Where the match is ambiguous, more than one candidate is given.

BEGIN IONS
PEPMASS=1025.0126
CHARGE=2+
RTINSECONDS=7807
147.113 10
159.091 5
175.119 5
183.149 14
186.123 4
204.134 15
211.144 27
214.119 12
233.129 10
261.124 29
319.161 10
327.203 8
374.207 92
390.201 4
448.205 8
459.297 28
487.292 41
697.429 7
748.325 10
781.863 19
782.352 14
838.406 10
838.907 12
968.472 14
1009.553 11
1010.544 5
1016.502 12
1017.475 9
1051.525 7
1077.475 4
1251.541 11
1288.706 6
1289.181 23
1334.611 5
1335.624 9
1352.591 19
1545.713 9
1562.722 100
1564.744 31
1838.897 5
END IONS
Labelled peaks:
| m/z | ion |
|---|---|
| 147.113 | y1 |
| 204.134 | y2 |
| 319.161 | y3 |
| 448.205 | y4 |
| 748.325 | y6 |
| 1251.541 | y10 |
| 1352.591 | y11 |
| 1562.722 | y13 |
| 781.863 | y13^2 |
| 838.406 | y14^2 |
| 968.472 | y16^2 |
| 211.144 | b2 |
| 374.207 | b3 |
| 487.292 | b4 |
| 697.429 | b6 |
| 186.123 | y2-18 |
| 183.149 | a2 |
| 459.297 | a4 |
| 1016.502 | parent-17^2 |
| 233.129 | int. PY-28 |
| 261.124 | int. PY |
| 159.091 | Imm-W |
| 838.907 | y14^2 13C |
Match: IPYLPITNFNQNWQ[Deamidated]DGK
Certainty: fairly confident, 90%
Could also be: IPYLPITNFNQN[Deamidated]WQDGK - doubtful, 5%
Localization is not certain.
Molecular formula: C95H137N23O28 | Error: +5.0 ppm | Precursor neutral mass: 2048.011 Da

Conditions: The sample comes from Homo sapiens. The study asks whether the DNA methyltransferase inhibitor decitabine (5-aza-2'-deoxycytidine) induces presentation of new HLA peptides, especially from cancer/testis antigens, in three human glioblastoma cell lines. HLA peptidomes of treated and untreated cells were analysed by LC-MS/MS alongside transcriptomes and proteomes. The data were collected using HCD fragmentation.